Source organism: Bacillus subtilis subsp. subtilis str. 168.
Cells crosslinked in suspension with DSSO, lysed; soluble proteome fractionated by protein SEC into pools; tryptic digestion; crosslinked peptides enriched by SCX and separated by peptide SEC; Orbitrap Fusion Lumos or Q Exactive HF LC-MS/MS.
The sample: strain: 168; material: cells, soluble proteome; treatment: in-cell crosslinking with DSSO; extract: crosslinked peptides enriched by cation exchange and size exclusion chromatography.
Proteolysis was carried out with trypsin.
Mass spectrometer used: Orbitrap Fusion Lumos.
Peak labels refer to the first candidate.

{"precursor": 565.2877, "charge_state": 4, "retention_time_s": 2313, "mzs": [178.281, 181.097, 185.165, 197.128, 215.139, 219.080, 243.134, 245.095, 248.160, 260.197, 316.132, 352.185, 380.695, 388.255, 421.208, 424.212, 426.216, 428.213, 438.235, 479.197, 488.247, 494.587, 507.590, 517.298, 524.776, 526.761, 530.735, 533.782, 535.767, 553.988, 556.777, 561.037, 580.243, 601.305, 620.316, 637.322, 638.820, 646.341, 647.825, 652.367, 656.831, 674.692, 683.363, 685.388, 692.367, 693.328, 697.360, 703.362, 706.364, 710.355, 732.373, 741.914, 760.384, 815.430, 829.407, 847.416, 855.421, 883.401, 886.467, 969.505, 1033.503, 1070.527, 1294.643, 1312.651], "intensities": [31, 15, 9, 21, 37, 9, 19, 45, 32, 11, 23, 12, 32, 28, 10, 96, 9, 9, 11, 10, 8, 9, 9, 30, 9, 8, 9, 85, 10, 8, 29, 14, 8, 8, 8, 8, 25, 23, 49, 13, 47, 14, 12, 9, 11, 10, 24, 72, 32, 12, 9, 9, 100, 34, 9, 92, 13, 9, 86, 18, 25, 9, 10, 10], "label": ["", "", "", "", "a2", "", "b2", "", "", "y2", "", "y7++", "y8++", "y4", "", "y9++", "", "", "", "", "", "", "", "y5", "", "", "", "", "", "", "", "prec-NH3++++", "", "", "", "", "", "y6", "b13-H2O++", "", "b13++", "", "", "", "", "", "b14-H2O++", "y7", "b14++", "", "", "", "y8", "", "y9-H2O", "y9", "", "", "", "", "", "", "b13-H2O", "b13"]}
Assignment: ELAESGIHFIGTGVSGGEEGALK
Match probability: 0.90
Modified residues: none
Chemical formula: C98H156N26O35
Precursor error: -0.4 ppm
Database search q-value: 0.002
Protein match: 6-phosphogluconate dehydrogenase, NADP(+)-dependent, decarboxylating (gndA, P80859)
Position in protein: 114-136
Species: Bacillus subtilis
Observed mass: 2257.122 Da
Residues whose order the peaks leave open: E1-L2, A3-G13, G20-A21, L22-K23